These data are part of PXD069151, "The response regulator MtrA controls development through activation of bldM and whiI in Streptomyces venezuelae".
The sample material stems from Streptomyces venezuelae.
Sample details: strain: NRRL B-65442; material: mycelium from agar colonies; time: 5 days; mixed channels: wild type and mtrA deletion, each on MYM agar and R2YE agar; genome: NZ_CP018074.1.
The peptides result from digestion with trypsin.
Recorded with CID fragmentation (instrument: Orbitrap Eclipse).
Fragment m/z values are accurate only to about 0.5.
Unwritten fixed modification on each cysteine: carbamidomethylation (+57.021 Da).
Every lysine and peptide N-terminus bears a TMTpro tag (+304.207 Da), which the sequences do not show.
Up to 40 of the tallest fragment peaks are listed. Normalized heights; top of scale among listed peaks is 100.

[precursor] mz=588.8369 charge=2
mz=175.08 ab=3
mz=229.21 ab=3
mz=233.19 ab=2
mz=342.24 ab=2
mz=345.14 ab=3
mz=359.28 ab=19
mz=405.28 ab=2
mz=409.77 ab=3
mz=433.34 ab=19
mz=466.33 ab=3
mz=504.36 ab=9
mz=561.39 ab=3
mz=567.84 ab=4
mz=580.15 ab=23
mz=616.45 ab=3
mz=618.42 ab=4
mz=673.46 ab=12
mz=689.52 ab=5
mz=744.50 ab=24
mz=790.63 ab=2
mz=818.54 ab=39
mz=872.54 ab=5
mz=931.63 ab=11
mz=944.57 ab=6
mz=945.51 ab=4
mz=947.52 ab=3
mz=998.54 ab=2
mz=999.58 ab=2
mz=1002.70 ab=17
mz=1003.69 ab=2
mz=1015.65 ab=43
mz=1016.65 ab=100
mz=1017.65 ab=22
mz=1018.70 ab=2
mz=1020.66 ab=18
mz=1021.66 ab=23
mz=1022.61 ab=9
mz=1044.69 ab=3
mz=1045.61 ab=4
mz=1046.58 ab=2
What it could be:
- QAGGAELAR: 0.70
- QAGGAEIAR: 0.30
The sequence fits with Ile and with Leu.
Neutral mass: 1175.659 Da
Annotated peaks (top candidate):
- y1, 175.08
- y2-NH3, 229.21
- y3, 359.28
- a1, 405.28
- b1, 433.34
- b2, 504.36
- b3, 561.39
- parent-H2O^2+, 580.15
- y6, 616.45
- b4, 618.42
- y7, 673.46
- b5, 689.52
- y8, 744.50
- b6, 818.54
- b7, 931.63
- b8, 1002.70
- b8 isotope, 1003.69